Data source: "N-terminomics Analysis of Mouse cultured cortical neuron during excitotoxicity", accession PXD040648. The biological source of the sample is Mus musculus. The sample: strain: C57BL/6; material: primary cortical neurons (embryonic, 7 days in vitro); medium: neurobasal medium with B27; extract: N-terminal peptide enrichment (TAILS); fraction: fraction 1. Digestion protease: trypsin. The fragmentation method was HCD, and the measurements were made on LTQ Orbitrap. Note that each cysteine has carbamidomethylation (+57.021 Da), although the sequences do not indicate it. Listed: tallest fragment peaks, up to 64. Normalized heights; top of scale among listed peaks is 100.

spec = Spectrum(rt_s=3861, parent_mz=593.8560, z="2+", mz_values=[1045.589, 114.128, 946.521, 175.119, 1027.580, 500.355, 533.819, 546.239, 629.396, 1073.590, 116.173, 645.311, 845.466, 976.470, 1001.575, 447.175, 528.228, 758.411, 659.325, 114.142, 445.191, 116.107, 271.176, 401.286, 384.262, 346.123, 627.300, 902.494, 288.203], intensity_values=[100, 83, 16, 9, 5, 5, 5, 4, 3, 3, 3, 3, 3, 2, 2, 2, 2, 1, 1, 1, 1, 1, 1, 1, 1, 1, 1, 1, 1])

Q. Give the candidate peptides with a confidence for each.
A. (me2)-IVTSEEVIIR
Estimated probability: 0.90

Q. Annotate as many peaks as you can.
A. {"y1": 175.119, "y2": 288.203, "y3": 401.286, "y4": 500.355, "y5": 629.396, "y7": 845.466, "y8": 946.521, "y9": 1045.589, "y2-NH3": 271.176, "y3-NH3": 384.262, "y9-H2O": 1027.580, "a1": 114.128, "int. SEE": 346.123, "int. SEEV": 445.191, "int. TSEE": 447.175}